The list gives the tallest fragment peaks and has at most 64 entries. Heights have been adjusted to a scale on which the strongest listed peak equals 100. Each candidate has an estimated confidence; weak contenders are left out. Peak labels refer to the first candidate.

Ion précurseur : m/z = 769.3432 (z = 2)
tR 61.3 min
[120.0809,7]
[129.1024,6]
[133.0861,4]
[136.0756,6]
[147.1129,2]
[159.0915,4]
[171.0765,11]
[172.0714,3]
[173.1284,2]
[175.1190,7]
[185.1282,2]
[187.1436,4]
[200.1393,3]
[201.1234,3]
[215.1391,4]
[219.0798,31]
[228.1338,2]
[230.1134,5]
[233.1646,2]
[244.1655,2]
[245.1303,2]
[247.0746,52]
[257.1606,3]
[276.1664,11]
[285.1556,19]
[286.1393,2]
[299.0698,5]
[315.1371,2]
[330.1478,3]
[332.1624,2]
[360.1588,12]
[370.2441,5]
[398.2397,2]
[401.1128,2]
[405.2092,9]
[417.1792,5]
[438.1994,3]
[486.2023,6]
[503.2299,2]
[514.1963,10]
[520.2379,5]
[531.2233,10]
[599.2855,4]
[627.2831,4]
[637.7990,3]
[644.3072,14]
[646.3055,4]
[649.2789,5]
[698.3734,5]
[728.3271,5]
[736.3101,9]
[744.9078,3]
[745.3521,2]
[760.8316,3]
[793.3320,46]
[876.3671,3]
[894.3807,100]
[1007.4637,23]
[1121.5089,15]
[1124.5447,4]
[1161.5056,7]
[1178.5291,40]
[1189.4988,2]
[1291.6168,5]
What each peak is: 175.1190 y1 +R | 276.1664 y2 +T | 405.2092 y3 +E | 520.2379 y4 +D | 649.2789 y5 +E | 736.3101 y6 +S | 793.3320 y7 +G | 894.3807 y8 +T | 1007.4637 y9 +I | 1121.5089 y10 +N | 1178.5291 y11 +G | 1291.6168 y12 +L | 646.3055 y12²⁺ | 247.0746 b2 +DM | 360.1588 b3 +L | 417.1792 b4 +G | 531.2233 b5 +N | 644.3072 b6 +I | 745.3521 b7 +T | 876.3671 y8-H2O | 1161.5056 y11-NH3 | 637.7990 y12-NH3²⁺ | 514.1963 b5-NH3 | 627.2831 b6-NH3 | 728.3271 b7-NH3 | 219.0798 a2 | 332.1624 a3 | 503.2299 a5 | 760.8316 precursor-NH3²⁺ | 172.0714 int. GN | 187.1436 int. IT-CO | 200.1393 int. NI-CO | 215.1391 int. IT | 228.1338 int. NI | 245.1303 int. ML | 285.1556 int. LGN | 398.2397 int. LGNI
Peptide matches:
1. DMLGNITGSEDETR	99%
Modified residues: none; Elemental formula: C60H100N18O27S; Monoisotopic mass: 1536.6726 Da; Bonds covered: 12 of 13; Source protein: Intermembrane lipid transfer protein VPS13B (VPS13B, Q7Z7G8); Protein positions: 306-319; Observed mass: 1536.672 Da; Order not shown by the fragments: D1-M2

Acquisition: Species: Homo sapiens. Conditions of this sample: strain: A549; material: cells; treatment: TNF-alpha; extract: FLAG-TNF receptor complex pull-down, in-gel digestion; method: SILAC labelling; fraction: 1. The proteins were cleaved with trypsin. Fragmentation method: HCD.